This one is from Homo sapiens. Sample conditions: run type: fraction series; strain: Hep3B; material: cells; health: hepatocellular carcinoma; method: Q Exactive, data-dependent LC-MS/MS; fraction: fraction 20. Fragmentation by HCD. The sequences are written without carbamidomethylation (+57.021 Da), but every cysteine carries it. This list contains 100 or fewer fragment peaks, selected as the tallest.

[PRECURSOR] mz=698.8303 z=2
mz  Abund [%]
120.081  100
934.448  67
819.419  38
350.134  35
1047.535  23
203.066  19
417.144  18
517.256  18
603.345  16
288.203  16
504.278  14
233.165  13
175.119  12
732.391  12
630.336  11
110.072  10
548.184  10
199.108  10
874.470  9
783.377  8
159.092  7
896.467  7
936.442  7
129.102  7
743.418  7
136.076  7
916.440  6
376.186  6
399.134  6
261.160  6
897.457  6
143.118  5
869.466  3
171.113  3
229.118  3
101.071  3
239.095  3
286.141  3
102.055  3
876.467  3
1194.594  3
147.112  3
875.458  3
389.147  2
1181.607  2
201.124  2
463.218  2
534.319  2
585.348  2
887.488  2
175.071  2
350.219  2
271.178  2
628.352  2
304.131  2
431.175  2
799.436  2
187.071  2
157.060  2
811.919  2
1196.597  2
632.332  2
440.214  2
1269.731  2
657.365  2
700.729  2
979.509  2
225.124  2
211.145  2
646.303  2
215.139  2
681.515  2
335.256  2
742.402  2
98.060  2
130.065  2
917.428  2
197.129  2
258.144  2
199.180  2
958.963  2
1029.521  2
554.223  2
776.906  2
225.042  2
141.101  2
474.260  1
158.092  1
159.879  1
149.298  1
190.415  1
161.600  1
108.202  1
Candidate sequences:
  SDFLDSEVSELR (secure, 99%)
Modifications: none; Calculated monoisotopic mass: 1395.6518 Da; Matched intensity: 62%; Protein match: Condensin complex subunit 3 (NCAPG, Q9BPX3)
Interpreted peaks: 175.119 is y1, 288.203 is y2, 504.278 is y4, 603.345 is y5, 732.391 is y6, 819.419 is y7, 934.448 is y8, 1047.535 is y9, 1194.594 is y10, 203.066 is b2, 350.134 is b3, 463.218 is b4, 158.092 is y1-NH3, 271.178 is y2-NH3, 916.440 is y8-H2O, 917.428 is y8-NH3, 1029.521 is y9-H2O, 646.303 is y11-H2O 2+, 175.071 is a2, 201.124 is int LD-CO, 229.118 is int LD, 233.165 is int FL-CO, 261.160 is int FL, 376.186 is int DFL, 431.175 is int DSEV, 102.055 is imm E, 120.081 is imm F